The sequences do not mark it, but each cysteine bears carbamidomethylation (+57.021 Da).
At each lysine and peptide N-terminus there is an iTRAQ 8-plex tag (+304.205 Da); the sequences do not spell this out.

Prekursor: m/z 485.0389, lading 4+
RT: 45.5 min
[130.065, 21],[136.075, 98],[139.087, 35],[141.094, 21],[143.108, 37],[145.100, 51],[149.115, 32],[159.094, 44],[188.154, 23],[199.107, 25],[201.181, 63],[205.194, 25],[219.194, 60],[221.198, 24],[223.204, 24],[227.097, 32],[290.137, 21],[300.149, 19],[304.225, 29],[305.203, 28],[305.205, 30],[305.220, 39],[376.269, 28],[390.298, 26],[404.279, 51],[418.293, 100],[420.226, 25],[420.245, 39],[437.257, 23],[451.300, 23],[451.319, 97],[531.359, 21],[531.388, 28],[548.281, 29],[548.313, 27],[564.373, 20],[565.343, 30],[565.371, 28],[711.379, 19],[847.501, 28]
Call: LLNSDLGELINK
Match confidence: good
Competing matches: none
Molecular formula: C72[13C]14H149N21[15N]2O26
Theoretical neutral mass: 1936.1455 Da
Mass error: -9.8 ppm
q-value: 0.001
Organism: Felis catus
Neutral mass: 1936.126 Da
Interpreted peaks: a1 = 390.298 | b1 = 418.293 | y1 = 451.319 | b2 = 531.388 | y2 = 565.371

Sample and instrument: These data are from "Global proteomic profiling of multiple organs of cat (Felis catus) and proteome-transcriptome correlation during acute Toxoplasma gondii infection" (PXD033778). Biological source: Felis catus. Recorded for this sample: time: 7 days post-infection. For digestion, trypsin was used. For these measurements the instrument was TripleTOF 5600.